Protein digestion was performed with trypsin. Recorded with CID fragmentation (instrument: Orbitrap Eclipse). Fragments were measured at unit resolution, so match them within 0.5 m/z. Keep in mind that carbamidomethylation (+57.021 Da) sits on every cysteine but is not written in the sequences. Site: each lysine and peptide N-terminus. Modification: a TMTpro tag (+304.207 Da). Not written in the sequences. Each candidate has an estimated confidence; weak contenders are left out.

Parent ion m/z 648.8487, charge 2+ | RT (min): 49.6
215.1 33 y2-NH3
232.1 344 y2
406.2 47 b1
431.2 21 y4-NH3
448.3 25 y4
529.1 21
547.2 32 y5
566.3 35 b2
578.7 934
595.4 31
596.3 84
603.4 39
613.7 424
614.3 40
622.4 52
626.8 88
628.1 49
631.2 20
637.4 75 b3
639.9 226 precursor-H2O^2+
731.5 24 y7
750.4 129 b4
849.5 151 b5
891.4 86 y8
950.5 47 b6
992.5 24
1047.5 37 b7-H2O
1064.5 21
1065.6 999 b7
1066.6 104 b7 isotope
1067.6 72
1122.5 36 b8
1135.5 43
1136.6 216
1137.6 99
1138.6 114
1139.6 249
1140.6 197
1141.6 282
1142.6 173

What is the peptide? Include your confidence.
TCALVTDGR (99%)

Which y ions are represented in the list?
y2, y4, y5, y7 and y8.

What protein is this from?
Dihydroxy-acid dehydratase (ilvD, A0A291QDH3), residues 513 to 521.

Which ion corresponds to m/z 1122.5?
At m/z 1122.5 the ion is b8, which denotes the first 8 residues (TCALVTDG), charge 1+.

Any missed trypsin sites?
Count: 0.